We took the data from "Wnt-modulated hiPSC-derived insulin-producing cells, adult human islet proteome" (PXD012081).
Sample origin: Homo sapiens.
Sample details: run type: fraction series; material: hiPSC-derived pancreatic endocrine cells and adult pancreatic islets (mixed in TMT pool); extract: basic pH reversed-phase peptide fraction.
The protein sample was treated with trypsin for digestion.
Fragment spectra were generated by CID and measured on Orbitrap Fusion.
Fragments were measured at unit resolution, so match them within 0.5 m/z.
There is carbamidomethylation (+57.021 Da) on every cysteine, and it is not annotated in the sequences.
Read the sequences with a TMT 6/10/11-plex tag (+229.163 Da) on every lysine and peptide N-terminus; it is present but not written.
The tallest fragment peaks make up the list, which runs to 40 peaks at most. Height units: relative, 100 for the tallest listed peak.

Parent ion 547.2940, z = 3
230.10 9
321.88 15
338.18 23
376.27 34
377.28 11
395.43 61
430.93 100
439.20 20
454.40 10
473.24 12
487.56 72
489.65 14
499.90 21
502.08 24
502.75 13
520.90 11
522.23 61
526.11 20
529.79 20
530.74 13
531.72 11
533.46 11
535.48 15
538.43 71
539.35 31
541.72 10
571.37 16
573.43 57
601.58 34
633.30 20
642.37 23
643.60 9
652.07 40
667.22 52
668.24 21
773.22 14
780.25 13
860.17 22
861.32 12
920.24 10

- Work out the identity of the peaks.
  338.18 -> y2; 439.20 -> y3; 538.43 -> y4; 667.22 -> y5; 499.90 -> y8²⁺; 535.48 -> y9²⁺; 571.37 -> b3; 642.37 -> b4; 430.93 -> b6²⁺; 487.56 -> b7²⁺; 601.58 -> b9²⁺; 652.07 -> b10²⁺; 539.35 -> y4 iso1; 668.24 -> y5 iso1

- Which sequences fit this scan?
  NNIAM[Oxidation]ALEVTYR (prob. 99%)

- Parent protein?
  ATP synthase peripheral stalk subunit b, mitochondrial (ATP5PB, P24539), residues 172 to 183.

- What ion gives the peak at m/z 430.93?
  The m/z 430.93 peak is b6²⁺, meaning the first 6 residues (NNIAMA), charge 2+.

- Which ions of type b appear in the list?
  b3, b4, b6, b7, b9 and b10.

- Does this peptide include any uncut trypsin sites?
  There are none.